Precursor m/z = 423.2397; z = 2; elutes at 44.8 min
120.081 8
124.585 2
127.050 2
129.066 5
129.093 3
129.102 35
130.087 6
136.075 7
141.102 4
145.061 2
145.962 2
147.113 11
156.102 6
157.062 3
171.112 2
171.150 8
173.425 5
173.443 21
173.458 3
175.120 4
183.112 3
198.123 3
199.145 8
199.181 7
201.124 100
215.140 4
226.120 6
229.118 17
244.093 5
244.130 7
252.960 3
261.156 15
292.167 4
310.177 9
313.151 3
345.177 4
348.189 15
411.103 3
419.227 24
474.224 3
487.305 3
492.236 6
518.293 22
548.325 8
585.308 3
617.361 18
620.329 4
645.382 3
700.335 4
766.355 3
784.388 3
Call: DIVVASNK [almost certain]
Mods: none | Elemental formula: C36H64N10O13 | Calculated mass: 844.4654 Da | Precursor mass error: -0.7 ppm | Matched intensity: 65% | Cleavages seen: 6 of 7 | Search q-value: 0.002 | Residues whose order the peaks leave open: D1-I2
Assignments:
- 129.102: y1-H2O
- 130.087: y1-NH3
- 147.113: y1
- 171.112: VA internal
- 171.150: VV-CO internal
- 199.145: VV internal
- 201.124: a2
- 229.118: b2
- 244.130: y2-NH3
- 261.156: y2
- 310.177: b3-H2O
- 348.189: y3
- 419.227: y4
- 518.293: y5
- 617.361: y6

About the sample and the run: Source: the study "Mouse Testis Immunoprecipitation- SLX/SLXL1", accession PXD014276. The sample derives from Mus musculus. Sample details: material: testis lysate; treatment: SLX/SLXL1 antibody immunoprecipitation. Protein cleavage by trypsin. Acquired with HCD fragmentation.